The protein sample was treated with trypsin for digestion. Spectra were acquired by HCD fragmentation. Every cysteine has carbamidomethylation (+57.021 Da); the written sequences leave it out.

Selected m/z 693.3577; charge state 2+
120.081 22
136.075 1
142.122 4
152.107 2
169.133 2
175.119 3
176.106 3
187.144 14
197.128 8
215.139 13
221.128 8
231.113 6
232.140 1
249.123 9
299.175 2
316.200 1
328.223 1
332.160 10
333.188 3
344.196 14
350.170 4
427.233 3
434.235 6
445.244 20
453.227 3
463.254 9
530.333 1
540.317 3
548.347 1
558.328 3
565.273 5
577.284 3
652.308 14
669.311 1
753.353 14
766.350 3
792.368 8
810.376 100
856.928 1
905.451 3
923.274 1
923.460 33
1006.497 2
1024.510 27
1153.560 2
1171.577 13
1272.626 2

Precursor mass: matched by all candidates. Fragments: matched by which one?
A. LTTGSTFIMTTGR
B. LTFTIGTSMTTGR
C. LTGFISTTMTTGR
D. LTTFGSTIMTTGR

B. b and y ions with a match: 8 for A, 14 for B, 8 for C and 10 for D.

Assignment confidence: 99%
Fragment matches: 175.119 is y1 +R; 232.140 is y2 +G; 333.188 is y3 +T; 434.235 is y4 +T; 565.273 is y5 +M; 652.308 is y6 +S; 753.353 is y7 +T; 810.376 is y8 +G; 923.460 is y9 +I; 1024.510 is y10 +T; 1171.577 is y11 +F; 1272.626 is y12 +T; 215.139 is b2 +LT; 463.254 is b4 +FT; 792.368 is y8-H2O; 905.451 is y9-H2O; 453.227 is y9-H2O 2+; 1006.497 is y10-H2O; 1153.560 is y11-H2O; 577.284 is y11-H2O 2+; 197.128 is b2-H2O; 344.196 is b3-H2O; 445.244 is b4-H2O; 558.328 is b5-H2O; 187.144 is a2; 221.128 is TF-CO internal; 231.113 is TF-H2O internal; 249.123 is TF internal; 332.160 is TFT-H2O internal; 350.170 is TFT internal; 120.081 is immonium F